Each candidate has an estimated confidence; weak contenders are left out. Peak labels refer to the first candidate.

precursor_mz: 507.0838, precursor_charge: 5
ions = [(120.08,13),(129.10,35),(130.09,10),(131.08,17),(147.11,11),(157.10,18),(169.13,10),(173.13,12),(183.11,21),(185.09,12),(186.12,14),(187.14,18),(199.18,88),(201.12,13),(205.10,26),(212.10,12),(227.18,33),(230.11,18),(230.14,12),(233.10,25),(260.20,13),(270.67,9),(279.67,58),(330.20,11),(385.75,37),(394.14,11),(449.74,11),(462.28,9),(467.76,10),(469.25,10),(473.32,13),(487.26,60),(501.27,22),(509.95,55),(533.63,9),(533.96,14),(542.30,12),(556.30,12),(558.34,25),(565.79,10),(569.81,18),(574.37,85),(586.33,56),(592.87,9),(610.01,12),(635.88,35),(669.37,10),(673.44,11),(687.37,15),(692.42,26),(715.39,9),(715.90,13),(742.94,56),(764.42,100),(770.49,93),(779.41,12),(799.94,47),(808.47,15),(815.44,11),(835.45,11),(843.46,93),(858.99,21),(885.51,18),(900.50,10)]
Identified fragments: {"y1 +K": 147.11, "y2 +I": 260.20, "y4 +GR": 473.32, "y5 +T": 574.37, "y6 +V": 673.44, "y7 +P": 770.49, "y7++": 385.75, "y8 +D": 885.51, "y12++": 635.88, "y13++ +L": 692.42, "y14++ +T": 742.94, "y15++ +M": 808.47, "y16++ +T": 858.99, "b5": 487.26, "b6 +V": 586.33, "b7 +T": 687.37, "b8 +Q": 815.44, "y1-H2O": 129.10, "y1-NH3": 130.09, "y15-NH3++": 799.94, "b5-H2O": 469.25, "b7-H2O": 669.37, "b9-H2O++": 449.74, "b11-H2O++": 565.79, "a6": 558.34, "int(TV-CO)": 173.13, "int(TV-H2O)": 183.11, "int(GK)": 186.12, "int(TV)": 201.12, "int(TM-CO)": 205.10, "int(TQ-H2O)": 212.10, "int(TQ)": 230.11, "int(TM)": 233.10}
Best match: GARTTVTQTMTLSGKIDPVTGRIK, probability 0.99
PTMs: none
Calculated monoisotopic mass: 2530.3901 Da
Precursor error: -3.0 ppm
Share of listed intensity explained: 54%
Species: Trichoplusia ni
Order taken from the database: G1-T5, S13-I16, G21-R22

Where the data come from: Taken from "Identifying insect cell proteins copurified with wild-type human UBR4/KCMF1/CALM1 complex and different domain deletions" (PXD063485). Taxonomy: Trichoplusia ni. Sample conditions: strain: High Five cells; material: purified recombinant human UBR4/KCMF1/CALM1 complex with copurified insect proteins; extract: HisTrap affinity and size-exclusion purification. Protein digestion was performed with trypsin. MS/MS on Orbitrap Exploris 480, fragmentation by HCD.